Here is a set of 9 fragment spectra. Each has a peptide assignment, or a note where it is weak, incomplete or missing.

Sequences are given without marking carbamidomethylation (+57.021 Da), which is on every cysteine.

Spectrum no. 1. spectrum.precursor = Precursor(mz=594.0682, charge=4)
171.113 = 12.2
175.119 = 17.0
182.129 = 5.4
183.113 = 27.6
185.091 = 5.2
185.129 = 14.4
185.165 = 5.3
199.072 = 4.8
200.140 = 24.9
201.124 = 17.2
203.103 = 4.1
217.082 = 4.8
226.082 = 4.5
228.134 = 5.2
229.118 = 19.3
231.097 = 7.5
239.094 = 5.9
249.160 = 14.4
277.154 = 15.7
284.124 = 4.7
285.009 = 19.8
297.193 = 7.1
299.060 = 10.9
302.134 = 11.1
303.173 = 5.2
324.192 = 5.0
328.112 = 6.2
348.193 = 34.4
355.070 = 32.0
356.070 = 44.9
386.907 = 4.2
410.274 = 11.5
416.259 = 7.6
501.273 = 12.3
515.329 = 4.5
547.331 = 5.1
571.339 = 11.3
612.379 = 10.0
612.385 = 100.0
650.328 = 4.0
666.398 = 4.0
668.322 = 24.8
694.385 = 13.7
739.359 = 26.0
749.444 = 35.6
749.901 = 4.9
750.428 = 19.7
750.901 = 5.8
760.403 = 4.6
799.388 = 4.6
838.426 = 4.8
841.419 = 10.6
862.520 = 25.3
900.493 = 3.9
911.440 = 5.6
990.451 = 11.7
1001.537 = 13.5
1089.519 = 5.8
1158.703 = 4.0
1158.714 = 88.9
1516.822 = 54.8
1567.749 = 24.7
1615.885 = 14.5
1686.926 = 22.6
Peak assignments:
mz,ion
175.119,y(1)
303.173,y(2)
416.259,y(3)
515.329,y(4)
612.385,y(5)
749.444,y(6)
862.520,y(7)
1158.714,y(10)
386.907,y(10)³⁺
694.385,y(12)²⁺
1516.822,y(13)
1615.885,y(14)
1686.926,y(15)
228.134,b(2)
571.339,y(10)-NH3²⁺
749.901,y(13)-H2O²⁺
324.192,b(3)-NH3
668.322,b(6)-H2O
739.359,b(7)-H2O
838.426,b(8)-H2O
200.140,a(2)
171.113,internal AV
199.072,internal DT-H2O
201.124,internal LD-CO
203.103,internal TE-CO
217.082,internal DT
229.118,internal LD
231.097,internal TE
284.124,internal DPA
297.193,internal PAK
302.134,internal TEA
410.274,internal PAKL
547.331,internal PAKLH
First choice: QVLDTEAVENDPAKLHPVLQR at M+1
Estimated probability: 0.99
Not ruled out: none found

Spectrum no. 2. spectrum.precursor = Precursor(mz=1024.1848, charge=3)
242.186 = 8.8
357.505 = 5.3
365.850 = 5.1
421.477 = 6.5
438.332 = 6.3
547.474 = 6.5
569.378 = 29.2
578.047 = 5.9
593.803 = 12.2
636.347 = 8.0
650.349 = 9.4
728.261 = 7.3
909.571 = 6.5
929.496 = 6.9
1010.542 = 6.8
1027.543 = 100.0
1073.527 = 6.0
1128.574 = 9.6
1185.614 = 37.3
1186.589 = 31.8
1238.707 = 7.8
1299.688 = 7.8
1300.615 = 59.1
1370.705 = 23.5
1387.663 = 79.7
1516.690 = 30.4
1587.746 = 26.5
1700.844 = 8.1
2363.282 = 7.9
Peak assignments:
mz,ion
1027.543,y(9)
1128.574,y(10)
1185.614,y(11)
1300.615,y(12)
1387.663,y(13)
1516.690,y(14)
1587.746,y(15)
1700.844,y(16)
929.496,b(9)
1186.589,b(11)
593.803,b(11)²⁺
1299.688,b(12)
650.349,b(12)²⁺
1370.705,b(13)
242.186,internal KL
First choice: IGDATTKLEEQIALAESN[Deamidated]GTPAEELELAR
Estimated probability: 0.90
Not ruled out: none found

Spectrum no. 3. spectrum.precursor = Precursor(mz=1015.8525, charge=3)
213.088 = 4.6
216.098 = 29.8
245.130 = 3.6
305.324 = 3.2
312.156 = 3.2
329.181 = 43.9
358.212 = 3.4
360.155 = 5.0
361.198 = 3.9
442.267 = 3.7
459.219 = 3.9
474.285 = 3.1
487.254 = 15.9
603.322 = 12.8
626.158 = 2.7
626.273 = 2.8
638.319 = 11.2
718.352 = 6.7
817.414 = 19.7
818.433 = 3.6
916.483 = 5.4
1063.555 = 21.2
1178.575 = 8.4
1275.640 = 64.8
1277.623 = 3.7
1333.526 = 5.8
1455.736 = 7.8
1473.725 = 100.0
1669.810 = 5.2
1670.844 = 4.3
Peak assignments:
mz,ion
361.198,y(2)
474.285,y(3)
603.322,y(4)
718.352,y(5)
817.414,y(6)
916.483,y(7)
1063.555,y(8)
1178.575,y(9)
1275.640,y(10)
638.319,y(10)²⁺
1473.725,y(12)
216.098,b(2)
329.181,b(3)
442.267,b(4)
312.156,b(3)-NH3
1455.736,b(13)-NH3
213.088,internal PD
245.130,internal PF
358.212,internal LPF
360.155,internal PDF
487.254,internal PFLE
First choice: SQLLPFLESWSSPVPTPDFVVDEIWR at M+1
Estimated probability: 0.99
Not ruled out: none found

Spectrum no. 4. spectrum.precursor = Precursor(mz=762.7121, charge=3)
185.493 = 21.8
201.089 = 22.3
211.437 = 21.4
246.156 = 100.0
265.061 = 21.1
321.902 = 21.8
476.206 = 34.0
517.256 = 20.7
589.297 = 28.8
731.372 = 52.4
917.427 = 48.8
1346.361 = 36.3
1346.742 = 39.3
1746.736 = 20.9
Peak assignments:
mz,ion
246.156,y(2)
476.206,y(4)
589.297,y(5)
731.372,y(7)
917.427,y(9)
201.089,internal EA
First choice: TKLEAAVAEAEQQGEAALN[Deamidated]DAR
Estimated probability: 0.55
Not ruled out: none found

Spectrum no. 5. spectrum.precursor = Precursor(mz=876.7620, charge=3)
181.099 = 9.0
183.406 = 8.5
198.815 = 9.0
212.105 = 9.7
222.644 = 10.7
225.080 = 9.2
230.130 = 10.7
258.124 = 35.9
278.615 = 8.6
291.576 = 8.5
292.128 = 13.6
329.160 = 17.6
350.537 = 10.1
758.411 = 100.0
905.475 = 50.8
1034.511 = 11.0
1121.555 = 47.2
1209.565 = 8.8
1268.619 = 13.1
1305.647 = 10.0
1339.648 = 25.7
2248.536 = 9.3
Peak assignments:
mz,ion
758.411,y(7)
905.475,y(8)
1034.511,y(9)
1121.555,y(10)
1268.619,y(11)
1339.648,y(12)
258.124,b(2)
329.160,b(3)
230.130,a(2)
292.128,internal YQ
First choice: AWAVNDDILYQAFSEFPNLTSAR
Estimated probability: 0.90
Not ruled out: none found

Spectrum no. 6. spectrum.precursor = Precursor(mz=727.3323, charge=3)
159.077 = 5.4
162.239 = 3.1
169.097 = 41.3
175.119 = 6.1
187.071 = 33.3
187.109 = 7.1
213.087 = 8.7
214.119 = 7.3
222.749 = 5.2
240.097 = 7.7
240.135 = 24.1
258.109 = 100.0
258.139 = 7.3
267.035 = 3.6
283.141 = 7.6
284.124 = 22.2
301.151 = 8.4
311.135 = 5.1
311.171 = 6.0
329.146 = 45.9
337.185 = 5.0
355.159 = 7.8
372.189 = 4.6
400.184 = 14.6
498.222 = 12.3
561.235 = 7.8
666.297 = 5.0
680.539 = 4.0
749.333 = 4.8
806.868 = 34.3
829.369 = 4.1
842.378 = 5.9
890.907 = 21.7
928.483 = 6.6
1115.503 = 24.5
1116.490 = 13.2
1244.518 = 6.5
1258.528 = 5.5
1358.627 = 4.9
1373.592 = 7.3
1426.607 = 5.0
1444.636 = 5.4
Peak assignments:
mz,ion
187.109,y(2)
1115.503,y(11)
1373.592,y(13)
1444.636,y(14)
806.868,y(16)²⁺
842.378,y(17)²⁺
890.907,y(18)²⁺
187.071,b(2)
258.109,b(3)
329.146,b(4)
400.184,b(5)
169.097,y(2)-H2O
240.135,y(3)-H2O
337.185,y(4)-H2O
1426.607,y(14)-H2O
749.333,y(15)-H2O²⁺
240.097,b(3)-H2O
311.135,b(4)-H2O
159.077,a(2)
301.151,a(4)
372.189,a(5)
214.119,internal AAA
311.171,internal AAAP
498.222,internal PAAEE
First choice: ADAAAPAPAAEEPKAEEPAPAAP and a calcium ion in place of two protons (+37.947 Da), position not fixed by the fragments
Estimated probability: 0.90
Not ruled out: none found

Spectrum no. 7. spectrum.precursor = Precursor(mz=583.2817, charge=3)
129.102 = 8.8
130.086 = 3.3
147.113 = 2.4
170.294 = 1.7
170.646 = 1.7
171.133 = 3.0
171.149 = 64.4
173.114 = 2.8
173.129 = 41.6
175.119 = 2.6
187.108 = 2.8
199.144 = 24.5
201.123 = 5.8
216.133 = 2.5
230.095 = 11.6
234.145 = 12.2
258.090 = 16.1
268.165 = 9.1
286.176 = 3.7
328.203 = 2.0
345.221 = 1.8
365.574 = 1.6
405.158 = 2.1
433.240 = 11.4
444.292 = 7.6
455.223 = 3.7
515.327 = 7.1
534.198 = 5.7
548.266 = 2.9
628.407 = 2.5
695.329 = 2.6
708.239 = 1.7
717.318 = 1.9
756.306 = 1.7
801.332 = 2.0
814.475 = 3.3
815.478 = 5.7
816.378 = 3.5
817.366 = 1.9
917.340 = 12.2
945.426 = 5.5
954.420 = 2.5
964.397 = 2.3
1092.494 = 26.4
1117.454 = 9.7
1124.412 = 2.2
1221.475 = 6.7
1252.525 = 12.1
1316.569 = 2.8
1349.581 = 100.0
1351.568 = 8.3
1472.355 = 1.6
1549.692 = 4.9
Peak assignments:
mz,ion
147.113,y(1)
234.145,y(2)
433.240,y(4)
548.266,y(5)
695.329,y(6)
945.426,y(8)
1092.494,y(9)
1252.525,y(10)
1349.581,y(11)
1549.692,y(13)
199.144,b(2)
286.176,b(3)
129.102,y(1)-H2O
130.086,y(1)-NH3
216.133,y(2)-H2O
816.378,y(14)-NH3²⁺
268.165,b(3)-H2O
171.149,a(2)
173.129,internal SI-CO
187.108,internal VS
201.123,internal SI
230.095,internal PC-CO
258.090,internal PC
405.158,internal PCF
First choice: VVSIPCFEVFDAQSK plus a sodium ion in place of a proton (+21.982 Da), site not determined
Estimated probability: 0.90
Not ruled out: none found

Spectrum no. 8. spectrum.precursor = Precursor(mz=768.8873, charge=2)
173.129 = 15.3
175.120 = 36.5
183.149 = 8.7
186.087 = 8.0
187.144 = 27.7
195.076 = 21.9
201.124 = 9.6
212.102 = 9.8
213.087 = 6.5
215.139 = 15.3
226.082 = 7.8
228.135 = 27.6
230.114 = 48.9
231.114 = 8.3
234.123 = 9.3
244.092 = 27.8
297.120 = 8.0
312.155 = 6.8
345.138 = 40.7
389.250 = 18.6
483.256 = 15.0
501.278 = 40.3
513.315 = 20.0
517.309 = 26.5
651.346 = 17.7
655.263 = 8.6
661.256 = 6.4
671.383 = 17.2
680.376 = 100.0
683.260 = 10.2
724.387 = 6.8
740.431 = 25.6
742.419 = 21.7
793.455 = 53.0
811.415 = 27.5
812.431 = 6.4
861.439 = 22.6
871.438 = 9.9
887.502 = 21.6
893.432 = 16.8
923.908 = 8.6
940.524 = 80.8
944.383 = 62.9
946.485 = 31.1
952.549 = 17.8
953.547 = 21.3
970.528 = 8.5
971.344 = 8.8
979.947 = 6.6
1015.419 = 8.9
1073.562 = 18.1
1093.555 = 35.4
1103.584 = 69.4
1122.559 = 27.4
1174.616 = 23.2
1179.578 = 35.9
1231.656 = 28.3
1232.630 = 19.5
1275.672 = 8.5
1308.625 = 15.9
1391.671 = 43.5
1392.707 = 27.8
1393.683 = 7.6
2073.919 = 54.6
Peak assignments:
mz,ion
175.120,y(1)
513.315,y(5)
740.431,y(8)
887.502,y(9)
1073.562,y(11)
1174.616,y(12)
1275.672,y(13)
234.123,a(2)
First choice: NFTTGEFGAVPAVAR
Estimated probability: 0.75
Not ruled out: none found

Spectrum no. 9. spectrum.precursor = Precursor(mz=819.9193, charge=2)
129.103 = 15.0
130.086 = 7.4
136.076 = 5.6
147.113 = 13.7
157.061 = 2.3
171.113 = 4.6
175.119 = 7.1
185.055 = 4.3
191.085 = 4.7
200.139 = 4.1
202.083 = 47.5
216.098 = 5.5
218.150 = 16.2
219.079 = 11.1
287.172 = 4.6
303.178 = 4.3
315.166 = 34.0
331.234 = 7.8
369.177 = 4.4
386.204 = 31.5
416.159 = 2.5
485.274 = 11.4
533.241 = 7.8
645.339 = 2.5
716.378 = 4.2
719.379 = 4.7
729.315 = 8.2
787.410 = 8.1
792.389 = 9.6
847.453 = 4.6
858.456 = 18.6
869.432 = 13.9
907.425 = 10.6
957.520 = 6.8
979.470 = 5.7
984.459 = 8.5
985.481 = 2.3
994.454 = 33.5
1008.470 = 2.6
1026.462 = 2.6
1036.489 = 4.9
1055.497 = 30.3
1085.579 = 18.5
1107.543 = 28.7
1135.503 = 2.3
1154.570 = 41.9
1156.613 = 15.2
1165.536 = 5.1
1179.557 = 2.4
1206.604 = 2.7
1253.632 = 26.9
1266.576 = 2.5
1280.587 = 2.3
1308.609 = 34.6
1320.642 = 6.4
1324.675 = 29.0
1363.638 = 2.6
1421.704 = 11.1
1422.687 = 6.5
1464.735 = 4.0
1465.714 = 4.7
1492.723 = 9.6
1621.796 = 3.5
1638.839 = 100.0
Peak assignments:
mz,ion
147.113,y(1)
218.150,y(2)
331.234,y(3)
847.453,y(9)
984.459,y(10)
1055.497,y(11)
1154.570,y(12)
1253.632,y(13)
1324.675,y(14)
202.083,b(2)
315.166,b(3)
386.204,b(4)
485.274,b(5)
792.389,b(8)
1179.557,b(13)
1308.609,b(14)
1421.704,b(15)
1492.723,b(16)
129.103,y(1)-H2O
130.086,y(1)-NH3
200.139,y(2)-H2O
185.055,b(2)-NH3
369.177,b(4)-NH3
287.172,a(3)
1464.735,a(16)
1638.839,precursor
171.113,internal AV
216.098,internal GAS
First choice: SNIAVVADGASTAELAK with a sodium ion in place of a proton (+21.982 Da); the site is not settled
Estimated probability: 0.90
Not ruled out: none found

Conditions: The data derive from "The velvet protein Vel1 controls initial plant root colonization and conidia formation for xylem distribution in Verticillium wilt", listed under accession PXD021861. The biological material was derived from Verticillium dahliae JR2. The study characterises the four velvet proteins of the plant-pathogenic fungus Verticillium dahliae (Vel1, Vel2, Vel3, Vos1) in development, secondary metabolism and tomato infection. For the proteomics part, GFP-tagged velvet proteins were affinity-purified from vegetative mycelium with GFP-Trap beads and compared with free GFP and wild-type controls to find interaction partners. Proteins were proteolysed with trypsin. The instrument was Q Exactive HF. Multiply charged fragments may be listed at their singly charged m/z, since the data were charge-deconvoluted.